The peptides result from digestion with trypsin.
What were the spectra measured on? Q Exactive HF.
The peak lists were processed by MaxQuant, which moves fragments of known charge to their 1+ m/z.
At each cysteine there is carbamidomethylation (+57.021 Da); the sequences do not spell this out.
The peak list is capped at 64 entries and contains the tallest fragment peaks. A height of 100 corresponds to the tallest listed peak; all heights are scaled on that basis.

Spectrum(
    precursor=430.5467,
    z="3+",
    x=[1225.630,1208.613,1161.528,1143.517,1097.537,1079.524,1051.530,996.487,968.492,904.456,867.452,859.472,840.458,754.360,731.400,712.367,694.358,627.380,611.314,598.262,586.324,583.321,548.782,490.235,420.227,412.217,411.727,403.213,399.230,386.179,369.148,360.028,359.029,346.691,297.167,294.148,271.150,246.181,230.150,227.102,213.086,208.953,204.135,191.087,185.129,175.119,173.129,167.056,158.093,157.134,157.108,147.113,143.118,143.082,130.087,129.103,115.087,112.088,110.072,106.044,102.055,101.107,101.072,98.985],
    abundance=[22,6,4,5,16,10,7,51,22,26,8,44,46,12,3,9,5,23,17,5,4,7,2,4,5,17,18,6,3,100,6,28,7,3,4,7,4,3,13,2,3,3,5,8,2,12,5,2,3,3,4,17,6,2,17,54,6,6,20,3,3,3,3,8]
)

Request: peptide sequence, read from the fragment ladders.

The precursor appears at m/z 430.5467 with charge 3+; its neutral mass is 1288.618 Da.

The y ions, taken from the C-terminus, build up from water plus a proton (19.018):
y1 147.113: +128.095 = K
y2 294.148: +147.035 = M(+15.99)
y ion 904.456: +610.308 = an unresolved gap
End of the y ladder to MH+: 385.17 = an unresolved gap

The b ions, taken from the N-terminus, build up from a proton (1.007):
b2 271.150: +270.143 = maybe N + R; order not shown
b3 386.179: +115.029 = D
b5 598.262: +212.083 = maybe D + P; order not shown
b6 754.360: +156.098 = R
b7 867.452: +113.092 = L/I
b8 996.487: +129.035 = E
b9 1143.517: +147.030 = M(+15.99)
Taking water and the last b ion from MH+ leaves 128.10 = K

Putting the steps together: [270.143]D[212.083]RLEM(+15.99)K. This is not a full sequence. L = Leu or Ile.

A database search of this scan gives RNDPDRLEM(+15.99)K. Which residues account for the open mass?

270.143: RN, 270.144 by calculation
212.083: PD, 212.080 by calculation
Total: 1288.619 Da calculated, 1288.618 Da from the precursor.

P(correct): 0.99
Assignments: immonium K 101.107 | immonium E 102.055 | immonium R-NH3 112.088 | y1-H2O 129.103 | y1-NH3 130.087 | y1 147.113 | y2-CH4SO 230.150 | b2 271.150 | y2 294.148 | y5++ 346.691 | b3-NH3 369.148 | b3 386.179 | b8-NH3++ 490.235 | b5 598.262 | PDRLE internal 611.314 | b6 754.360 | y7-CH4SO 840.458 | b7 867.452 | y7 904.456 | a8 968.492 | b8 996.487 | b9-CH4SO 1079.524 | b9 1143.517